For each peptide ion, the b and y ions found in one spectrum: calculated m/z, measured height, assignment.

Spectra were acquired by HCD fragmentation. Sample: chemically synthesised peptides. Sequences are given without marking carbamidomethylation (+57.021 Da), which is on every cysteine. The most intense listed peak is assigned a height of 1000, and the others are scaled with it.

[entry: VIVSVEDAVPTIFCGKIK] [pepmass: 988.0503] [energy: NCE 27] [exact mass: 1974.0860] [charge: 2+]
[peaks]
m/z = 147.113, h = 17, id = y1+
m/z = 213.160, h = 132, id = b2+
m/z = 260.197, h = 23, id = y2+
m/z = 312.228, h = 62, id = b3+
m/z = 399.260, h = 51, id = b4+
m/z = 445.313, h = 26, id = y4+
m/z = 498.329, h = 22, id = b5+
m/z = 605.344, h = 43, id = y5+
m/z = 627.371, h = 24, id = b6+
m/z = 739.390, h = 19, id = y13++
m/z = 742.398, h = 60, id = b7+
m/z = 752.412, h = 90, id = y6+
m/z = 788.924, h = 27, id = y14++
m/z = 813.435, h = 121, id = b8+
m/z = 832.440, h = 95, id = y15++
m/z = 865.496, h = 21, id = y7+
m/z = 881.974, h = 147, id = y16++
m/z = 912.504, h = 77, id = b9+
m/z = 938.516, h = 19, id = y17++
m/z = 966.544, h = 16, id = y8+
m/z = 1063.597, h = 1000, id = y9+
m/z = 1162.665, h = 185, id = y10+
m/z = 1233.702, h = 130, id = y11+
m/z = 1348.729, h = 149, id = y12+
m/z = 1477.772, h = 279, id = y13+
m/z = 1576.840, h = 68, id = y14+
m/z = 1663.872, h = 99, id = y15+
m/z = 1762.941, h = 32, id = y16+

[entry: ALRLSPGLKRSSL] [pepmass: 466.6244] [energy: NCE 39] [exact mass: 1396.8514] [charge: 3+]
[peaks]
m/z = 132.102, h = 118, id = y1+
m/z = 171.118, h = 38, id = b3++
m/z = 185.128, h = 77, id = b2+
m/z = 219.134, h = 45, id = y2+
m/z = 271.176, h = 94, id = b5++
m/z = 295.685, h = 87, id = y5++
m/z = 319.703, h = 33, id = b6++
m/z = 341.230, h = 431, id = b3+
m/z = 348.214, h = 42, id = b7++
m/z = 352.227, h = 60, id = y6++
m/z = 380.737, h = 39, id = y7++
m/z = 429.264, h = 390, id = y8++
m/z = 454.314, h = 134, id = b4+
m/z = 462.267, h = 272, id = y4+
m/z = 472.780, h = 48, id = y9++
m/z = 541.346, h = 1000, id = b5+
m/z = 546.854, h = 47, id = b10++
m/z = 590.362, h = 876, id = y5+
m/z = 590.370, h = 876, id = b11++
m/z = 607.372, h = 127, id = y11++
m/z = 633.886, h = 42, id = b12++
m/z = 663.914, h = 105, id = y12++
m/z = 695.420, h = 681, id = b7+
m/z = 703.446, h = 264, id = y6+
m/z = 760.468, h = 683, id = y7+
m/z = 808.504, h = 79, id = b8+
m/z = 857.520, h = 238, id = y8+
m/z = 936.599, h = 13, id = b9+
m/z = 944.552, h = 48, id = y9+

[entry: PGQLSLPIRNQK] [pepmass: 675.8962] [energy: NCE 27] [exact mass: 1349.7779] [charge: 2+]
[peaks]
m/z = 147.113, h = 50, id = y1+
m/z = 155.081, h = 23, id = b2+
m/z = 275.171, h = 13, id = y2+
m/z = 283.140, h = 621, id = b3+
m/z = 389.214, h = 43, id = y3+
m/z = 396.224, h = 254, id = b4+
m/z = 483.256, h = 132, id = b5+
m/z = 534.830, h = 19, id = y9++
m/z = 545.315, h = 89, id = y4+
m/z = 596.340, h = 147, id = b6+
m/z = 598.859, h = 124, id = y10++
m/z = 602.844, h = 126, id = b11++
m/z = 627.370, h = 213, id = y11++
m/z = 693.393, h = 14, id = b7+
m/z = 755.452, h = 1000, id = y6+
m/z = 806.477, h = 27, id = b8+
m/z = 868.536, h = 256, id = y7+
m/z = 955.568, h = 527, id = y8+
m/z = 962.578, h = 29, id = b9+
m/z = 1068.652, h = 207, id = y9+
m/z = 1076.621, h = 35, id = b10+
m/z = 1196.711, h = 10, id = y10+
m/z = 1204.680, h = 31, id = b11+
m/z = 1253.732, h = 44, id = y11+

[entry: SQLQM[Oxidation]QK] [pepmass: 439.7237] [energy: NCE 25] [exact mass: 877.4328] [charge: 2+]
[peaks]
m/z = 147.113, h = 45, id = y1+
m/z = 216.098, h = 668, id = b2+
m/z = 275.171, h = 29, id = y2+
m/z = 275.636, h = 4, id = y4++
m/z = 329.182, h = 80, id = b3+
m/z = 332.178, h = 33, id = y5++
m/z = 396.208, h = 31, id = y6++
m/z = 422.207, h = 213, id = y3+
m/z = 457.241, h = 11, id = b4+
m/z = 550.265, h = 277, id = y4+
m/z = 604.276, h = 11, id = b5+
m/z = 663.349, h = 1000, id = y5+
m/z = 732.334, h = 9, id = b6+
m/z = 791.408, h = 4, id = y6+

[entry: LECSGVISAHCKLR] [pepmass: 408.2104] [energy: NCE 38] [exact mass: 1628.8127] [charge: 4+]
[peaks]
m/z = 175.119, h = 286, id = y1+
m/z = 243.134, h = 147, id = b2+
m/z = 288.203, h = 117, id = y2+
m/z = 288.668, h = 20, id = y4++
m/z = 357.197, h = 934, id = y5++
m/z = 392.716, h = 236, id = y6++
m/z = 403.165, h = 73, id = b3+
m/z = 416.298, h = 238, id = y3+
m/z = 436.232, h = 682, id = y7++
m/z = 490.197, h = 18, id = b4+
m/z = 492.774, h = 184, id = y8++
m/z = 547.218, h = 58, id = b5+
m/z = 576.329, h = 1000, id = y4+
m/z = 614.335, h = 8, id = y11++
m/z = 646.286, h = 16, id = b6+
m/z = 713.388, h = 312, id = y5+
m/z = 784.425, h = 130, id = y6+
m/z = 871.457, h = 237, id = y7+
m/z = 984.541, h = 24, id = y8+

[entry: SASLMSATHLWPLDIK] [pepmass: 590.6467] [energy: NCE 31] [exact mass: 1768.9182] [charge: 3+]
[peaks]
m/z = 147.113, h = 465, id = y1+
m/z = 159.076, h = 689, id = b2+
m/z = 246.108, h = 333, id = b3+
m/z = 260.197, h = 841, id = y2+
m/z = 359.193, h = 54, id = b4+
m/z = 375.224, h = 102, id = y3+
m/z = 511.295, h = 133, id = y8++
m/z = 561.819, h = 136, id = y9++
m/z = 585.361, h = 637, id = y5+
m/z = 597.338, h = 110, id = y10++
m/z = 640.854, h = 545, id = y11++
m/z = 706.374, h = 1000, id = y12++
m/z = 762.916, h = 327, id = y13++
m/z = 771.440, h = 326, id = y6+
m/z = 806.432, h = 865, id = y14++
m/z = 884.524, h = 159, id = y7+
m/z = 1122.631, h = 100, id = y9+
m/z = 1280.700, h = 82, id = y11+

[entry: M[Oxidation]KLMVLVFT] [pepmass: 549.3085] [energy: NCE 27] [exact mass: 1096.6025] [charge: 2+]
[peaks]
m/z = 120.066, h = 187, id = y1+
m/z = 267.134, h = 715, id = y2+
m/z = 276.138, h = 25, id = b2+
m/z = 366.202, h = 21, id = y3+
m/z = 366.711, h = 112, id = b6++
m/z = 389.222, h = 37, id = b3+
m/z = 416.245, h = 107, id = b7++
m/z = 489.779, h = 20, id = b8++
m/z = 520.262, h = 25, id = b4+
m/z = 619.331, h = 154, id = b5+
m/z = 732.415, h = 521, id = b6+
m/z = 831.483, h = 1000, id = b7+
m/z = 978.552, h = 107, id = b8+

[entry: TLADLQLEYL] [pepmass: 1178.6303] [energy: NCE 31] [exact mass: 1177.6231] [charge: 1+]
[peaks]
m/z = 215.139, h = 541, id = b2+
m/z = 286.176, h = 210, id = b3+
m/z = 295.165, h = 169, id = y2+
m/z = 401.203, h = 1000, id = b4+
m/z = 514.287, h = 593, id = b5+
m/z = 642.346, h = 627, id = b6+
m/z = 755.430, h = 420, id = b7+
m/z = 884.472, h = 179, id = b8+

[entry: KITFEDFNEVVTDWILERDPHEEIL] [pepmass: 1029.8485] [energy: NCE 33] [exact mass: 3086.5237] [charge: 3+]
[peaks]
m/z = 132.102, h = 77, id = y1+
m/z = 242.186, h = 368, id = b2+
m/z = 245.186, h = 154, id = y2+
m/z = 343.234, h = 232, id = b3+
m/z = 374.229, h = 20, id = y3+
m/z = 490.302, h = 116, id = b4+
m/z = 498.245, h = 30, id = b8++
m/z = 503.271, h = 20, id = y4+
m/z = 504.759, h = 52, id = y8++
m/z = 562.767, h = 165, id = b9++
m/z = 569.280, h = 29, id = y9++
m/z = 612.301, h = 108, id = b10++
m/z = 619.345, h = 189, id = b5+
m/z = 625.822, h = 39, id = y10++
m/z = 640.330, h = 150, id = y5+
m/z = 661.835, h = 25, id = b11++
m/z = 682.364, h = 20, id = y11++
m/z = 712.359, h = 53, id = b12++
m/z = 734.372, h = 214, id = b6+
m/z = 737.383, h = 1000, id = y6+
m/z = 769.872, h = 50, id = b13++
m/z = 775.404, h = 63, id = y12++
m/z = 852.410, h = 36, id = y7+
m/z = 881.440, h = 122, id = b7+
m/z = 995.483, h = 93, id = b8+
m/z = 1008.511, h = 120, id = y8+
m/z = 1124.526, h = 273, id = b9+
m/z = 1137.553, h = 128, id = y9+
m/z = 1176.081, h = 518, id = b19++
m/z = 1223.594, h = 179, id = b10+
m/z = 1224.608, h = 163, id = b20++
m/z = 1235.100, h = 30, id = y20++
m/z = 1250.638, h = 200, id = y10+
m/z = 1322.663, h = 58, id = b11+
m/z = 1363.722, h = 99, id = y11+
m/z = 1423.680, h = 48, id = y23++
m/z = 1423.710, h = 48, id = b12+

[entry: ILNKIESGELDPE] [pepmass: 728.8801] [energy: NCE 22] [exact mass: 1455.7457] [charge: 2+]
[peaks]
m/z = 148.060, h = 6, id = y1+
m/z = 227.175, h = 31, id = b2+
m/z = 245.113, h = 1000, id = y2+
m/z = 341.218, h = 11, id = b3+
m/z = 360.140, h = 130, id = y3+
m/z = 469.313, h = 20, id = b4+
m/z = 473.224, h = 14, id = y4+
m/z = 492.772, h = 7, id = b9++
m/z = 549.314, h = 4, id = b10++
m/z = 582.397, h = 29, id = b5+
m/z = 602.267, h = 4, id = y5+
m/z = 606.827, h = 46, id = b11++
m/z = 615.796, h = 6, id = y11++
m/z = 655.354, h = 14, id = b12++
m/z = 659.288, h = 12, id = y6+
m/z = 672.338, h = 5, id = y12++
m/z = 711.440, h = 52, id = b6+
m/z = 746.320, h = 24, id = y7+
m/z = 798.472, h = 18, id = b7+
m/z = 855.493, h = 9, id = b8+
m/z = 875.363, h = 11, id = y8+
m/z = 984.536, h = 29, id = b9+
m/z = 988.447, h = 7, id = y9+
m/z = 1097.620, h = 61, id = b10+
m/z = 1116.542, h = 4, id = y10+
m/z = 1212.647, h = 372, id = b11+
m/z = 1230.585, h = 24, id = y11+
m/z = 1343.669, h = 3, id = y12+

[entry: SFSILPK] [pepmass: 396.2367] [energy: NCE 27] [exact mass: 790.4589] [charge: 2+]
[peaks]
m/z = 147.113, h = 60, id = y1+
m/z = 235.108, h = 238, id = b2+
m/z = 244.166, h = 1000, id = y2+
m/z = 279.186, h = 2, id = y5++
m/z = 322.140, h = 43, id = b3+
m/z = 352.721, h = 27, id = y6++
m/z = 357.250, h = 219, id = y3+
m/z = 435.224, h = 7, id = b4+
m/z = 470.334, h = 76, id = y4+
m/z = 557.366, h = 911, id = y5+
m/z = 645.361, h = 2, id = b6+
m/z = 704.434, h = 57, id = y6+

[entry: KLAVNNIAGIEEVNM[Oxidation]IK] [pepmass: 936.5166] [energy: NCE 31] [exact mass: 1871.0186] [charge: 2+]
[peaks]
m/z = 147.113, h = 209, id = y1+
m/z = 242.186, h = 165, id = b2+
m/z = 260.197, h = 294, id = y2+
m/z = 313.223, h = 237, id = b3+
m/z = 407.232, h = 180, id = y3+
m/z = 412.292, h = 424, id = b4+
m/z = 521.275, h = 453, id = y4+
m/z = 526.335, h = 110, id = b5+
m/z = 562.327, h = 27, id = b11++
m/z = 620.344, h = 199, id = y5+
m/z = 626.848, h = 146, id = b12++
m/z = 640.378, h = 200, id = b6+
m/z = 676.383, h = 33, id = b13++
m/z = 733.404, h = 33, id = b14++
m/z = 749.386, h = 202, id = y6+
m/z = 753.462, h = 498, id = b7+
m/z = 806.922, h = 254, id = b15++
m/z = 815.927, h = 28, id = y15++
m/z = 824.499, h = 333, id = b8+
m/z = 872.469, h = 73, id = y16++
m/z = 878.429, h = 352, id = y7+
m/z = 881.520, h = 129, id = b9+
m/z = 991.513, h = 111, id = y8+
m/z = 994.604, h = 261, id = b10+
m/z = 1048.534, h = 595, id = y9+
m/z = 1119.571, h = 1000, id = y10+
m/z = 1123.647, h = 143, id = b11+
m/z = 1232.656, h = 205, id = y11+
m/z = 1252.690, h = 175, id = b12+
m/z = 1346.698, h = 181, id = y12+
m/z = 1351.758, h = 131, id = b13+
m/z = 1460.741, h = 322, id = y13+
m/z = 1465.801, h = 37, id = b14+
m/z = 1559.810, h = 83, id = y14+
m/z = 1630.847, h = 85, id = y15+

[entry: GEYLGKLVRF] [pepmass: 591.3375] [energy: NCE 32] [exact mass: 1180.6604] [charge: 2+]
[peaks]
m/z = 166.086, h = 41, id = y1+
m/z = 187.071, h = 135, id = b2+
m/z = 322.187, h = 42, id = y2+
m/z = 350.135, h = 368, id = b3+
m/z = 360.232, h = 72, id = y6++
m/z = 416.774, h = 166, id = y7++
m/z = 421.256, h = 64, id = y3+
m/z = 463.219, h = 29, id = b4+
m/z = 498.305, h = 293, id = y8++
m/z = 508.798, h = 65, id = b9++
m/z = 534.340, h = 196, id = y4+
m/z = 562.827, h = 40, id = y9++
m/z = 662.435, h = 128, id = y5+
m/z = 719.456, h = 1000, id = y6+
m/z = 761.419, h = 20, id = b7+
m/z = 832.540, h = 360, id = y7+
m/z = 995.604, h = 168, id = y8+